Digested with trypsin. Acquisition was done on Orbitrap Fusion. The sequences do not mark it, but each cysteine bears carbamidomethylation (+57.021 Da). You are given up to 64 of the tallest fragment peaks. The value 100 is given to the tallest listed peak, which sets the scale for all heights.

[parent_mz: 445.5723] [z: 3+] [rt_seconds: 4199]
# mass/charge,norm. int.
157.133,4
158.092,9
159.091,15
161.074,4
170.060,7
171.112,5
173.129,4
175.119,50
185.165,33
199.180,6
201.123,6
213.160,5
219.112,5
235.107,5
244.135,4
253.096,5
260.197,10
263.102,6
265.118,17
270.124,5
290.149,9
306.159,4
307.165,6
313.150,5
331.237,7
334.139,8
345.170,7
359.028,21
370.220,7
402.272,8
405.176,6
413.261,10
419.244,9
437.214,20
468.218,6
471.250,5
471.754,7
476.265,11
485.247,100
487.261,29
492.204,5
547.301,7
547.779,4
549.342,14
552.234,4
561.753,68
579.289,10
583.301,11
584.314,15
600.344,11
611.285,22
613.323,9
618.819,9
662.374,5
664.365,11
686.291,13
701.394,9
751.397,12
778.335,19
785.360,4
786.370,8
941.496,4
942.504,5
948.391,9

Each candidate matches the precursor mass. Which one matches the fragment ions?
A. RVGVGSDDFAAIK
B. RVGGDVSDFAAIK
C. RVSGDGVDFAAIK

Select B (RVGGDVSDFAAIK). Tally of matched b and y ions: 6 for A, 10 for B and 6 for C.

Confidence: 0.99
Peak identities: {"y(2)": 260.197, "FAA internal": 290.149, "y(3)": 331.237, "DFA internal": 334.139, "b(4)": 370.220, "y(4)": 402.272, "DFAA internal": 405.176, "b(5)-17": 468.218, "b(5)": 485.247, "y(5)": 549.342, "b(6)": 584.314, "y(6)": 664.365, "y(7)": 751.397, "b(8)": 786.370}
Apparently also in the isolation window: LADHAAPLQIMR (3+, m/z 445.91): y(1) 175.119, y(2) 306.159, y(3) 419.244, b(4) 437.214, y(4) 547.301, b(6) 579.289